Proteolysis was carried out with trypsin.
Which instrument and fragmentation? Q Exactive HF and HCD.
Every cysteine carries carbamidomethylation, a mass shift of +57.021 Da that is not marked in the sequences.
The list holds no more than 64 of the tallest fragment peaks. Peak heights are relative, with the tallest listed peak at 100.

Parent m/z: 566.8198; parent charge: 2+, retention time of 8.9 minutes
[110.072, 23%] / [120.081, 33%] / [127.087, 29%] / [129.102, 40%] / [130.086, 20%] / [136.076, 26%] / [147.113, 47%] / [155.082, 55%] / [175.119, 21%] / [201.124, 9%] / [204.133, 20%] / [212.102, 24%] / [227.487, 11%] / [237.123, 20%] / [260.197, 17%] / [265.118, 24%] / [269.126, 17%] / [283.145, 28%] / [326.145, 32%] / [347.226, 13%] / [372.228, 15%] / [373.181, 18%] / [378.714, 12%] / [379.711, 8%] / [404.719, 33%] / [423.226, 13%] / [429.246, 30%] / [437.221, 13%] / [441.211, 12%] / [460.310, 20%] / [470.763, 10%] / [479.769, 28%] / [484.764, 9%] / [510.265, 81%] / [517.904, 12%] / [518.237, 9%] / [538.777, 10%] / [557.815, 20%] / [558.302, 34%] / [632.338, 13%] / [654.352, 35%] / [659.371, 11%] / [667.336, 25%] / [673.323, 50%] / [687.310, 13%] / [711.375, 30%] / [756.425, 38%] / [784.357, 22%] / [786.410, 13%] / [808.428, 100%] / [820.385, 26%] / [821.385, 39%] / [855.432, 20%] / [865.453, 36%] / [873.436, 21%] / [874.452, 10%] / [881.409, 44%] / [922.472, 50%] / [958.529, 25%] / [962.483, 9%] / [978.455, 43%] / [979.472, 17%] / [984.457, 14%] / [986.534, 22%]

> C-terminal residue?
K, that is, lysine.

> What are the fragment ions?
147.113 y1, 260.197 y2, 347.226 y3, 460.310 y4, 373.181 b3, 558.302 b5, 673.323 b6, 786.410 b7, 873.436 b8, 437.221 b8^2, 986.534 b9, 129.102 y1-18, 130.086 y1-17, 429.246 y8-18^2, 958.529 y9-18, 479.769 y9-18^2, 855.432 b8-18, 484.764 b9-18^2, 557.815 prec-18^2

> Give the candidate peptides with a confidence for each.
#1 RTDKGDLSLK (confidence 0.99)